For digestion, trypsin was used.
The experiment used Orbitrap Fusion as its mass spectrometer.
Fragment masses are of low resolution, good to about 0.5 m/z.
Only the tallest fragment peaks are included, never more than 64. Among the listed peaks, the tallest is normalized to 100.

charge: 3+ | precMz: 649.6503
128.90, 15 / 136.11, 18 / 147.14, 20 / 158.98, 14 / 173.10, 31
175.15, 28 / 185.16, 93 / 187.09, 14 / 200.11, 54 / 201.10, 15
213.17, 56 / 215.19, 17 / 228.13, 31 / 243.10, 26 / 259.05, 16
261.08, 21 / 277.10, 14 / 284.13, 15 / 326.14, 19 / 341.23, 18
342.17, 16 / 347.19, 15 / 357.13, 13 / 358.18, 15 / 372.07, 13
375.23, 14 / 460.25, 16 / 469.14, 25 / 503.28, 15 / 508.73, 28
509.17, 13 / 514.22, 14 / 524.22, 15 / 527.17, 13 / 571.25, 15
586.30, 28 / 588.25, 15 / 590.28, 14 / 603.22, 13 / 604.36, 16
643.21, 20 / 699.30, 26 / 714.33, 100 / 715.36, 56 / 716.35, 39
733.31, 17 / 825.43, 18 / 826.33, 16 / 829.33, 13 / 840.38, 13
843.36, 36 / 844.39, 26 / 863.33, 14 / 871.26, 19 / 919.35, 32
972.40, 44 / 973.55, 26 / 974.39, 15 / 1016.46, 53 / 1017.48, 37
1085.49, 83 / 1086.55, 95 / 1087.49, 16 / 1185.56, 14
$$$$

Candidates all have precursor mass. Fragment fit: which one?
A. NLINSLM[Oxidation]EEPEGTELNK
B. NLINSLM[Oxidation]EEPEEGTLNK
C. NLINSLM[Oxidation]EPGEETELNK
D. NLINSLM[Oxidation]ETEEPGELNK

Chosen: C (NLINSLM[Oxidation]EPGEETELNK).

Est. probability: 0.99
Annotation:
- y1, 147.14
- a2, 200.11
- b2, 228.13
- y2-H2O, 243.10
- y2, 261.08
- b3, 341.23
- y3-NH3, 357.13
- y8++, 460.25
- y4, 503.28
- y9++, 508.73
- a5, 514.22
- b5-H2O, 524.22
- y5-H2O, 586.30
- y5, 604.36
- y6, 733.31
- y8, 919.35
- y9, 1016.46
- y9 isotope, 1017.48
- b10, 1085.49